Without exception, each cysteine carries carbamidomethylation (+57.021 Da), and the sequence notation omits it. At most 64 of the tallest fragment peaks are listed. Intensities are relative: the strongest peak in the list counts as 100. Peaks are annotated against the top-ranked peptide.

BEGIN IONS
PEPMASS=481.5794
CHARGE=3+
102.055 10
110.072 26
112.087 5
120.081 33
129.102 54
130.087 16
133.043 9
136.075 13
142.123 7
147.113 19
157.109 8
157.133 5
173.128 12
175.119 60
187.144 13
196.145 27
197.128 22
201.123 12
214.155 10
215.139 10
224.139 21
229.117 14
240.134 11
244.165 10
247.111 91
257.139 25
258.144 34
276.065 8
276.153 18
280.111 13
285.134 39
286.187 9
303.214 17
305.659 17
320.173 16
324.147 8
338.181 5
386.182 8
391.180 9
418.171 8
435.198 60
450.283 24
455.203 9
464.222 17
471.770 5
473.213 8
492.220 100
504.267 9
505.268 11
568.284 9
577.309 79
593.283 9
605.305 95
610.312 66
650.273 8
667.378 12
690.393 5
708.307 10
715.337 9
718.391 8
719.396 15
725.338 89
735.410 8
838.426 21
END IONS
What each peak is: immonium R-NH3 112.087, immonium F 120.081, immonium C(cam) 133.043, immonium Y 136.075, y1-H2O 157.109, y1 175.119, internal-ID-CO 201.123, internal-ID 229.117, internal-DC 276.065, y2-NH3 286.187, y2 303.214, y4(2+) 305.659, b2 320.173, b3-NH3 418.171, b3 435.198, y3 450.283, a4 464.222, b4 492.220, a5 577.309, y4-NH3 593.283, b5 605.305, y4 610.312, a6 690.393, y5-NH3 708.307, b6 718.391, y5 725.338, y6 838.426
Assignment: RYN[Deamidated]GIIDCFKR
Posterior probability: 99%
PTMs: deamidation on N3
Chemical formula: C63H99N19O18S
Share of listed intensity explained: 56%
Backbone bonds with an ion: 9 of 10
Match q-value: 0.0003
From protein: ADP,ATP carrier protein (aac, P02723)
Protein positions: 56-66
Species: Neurospora crassa
Precursor neutral mass: 1441.716 Da
Order not fixed by the main ion series: R1-Y2

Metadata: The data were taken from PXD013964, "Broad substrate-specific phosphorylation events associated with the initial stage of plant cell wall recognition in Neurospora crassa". The sample under study is from Neurospora crassa. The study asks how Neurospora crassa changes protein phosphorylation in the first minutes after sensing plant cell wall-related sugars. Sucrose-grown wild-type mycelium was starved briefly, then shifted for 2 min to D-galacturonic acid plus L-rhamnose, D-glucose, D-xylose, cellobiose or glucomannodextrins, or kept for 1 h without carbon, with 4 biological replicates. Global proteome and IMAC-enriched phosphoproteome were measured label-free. Sample conditions: strain: FGSC 2489; genotype: wild type; medium: Vogel's salts, pre-grown on 2% sucrose; treatment: glucomannodextrins; dose: 2 mM; time: 2 minute. Proteolytic enzyme: trypsin. Acquired on Q Exactive.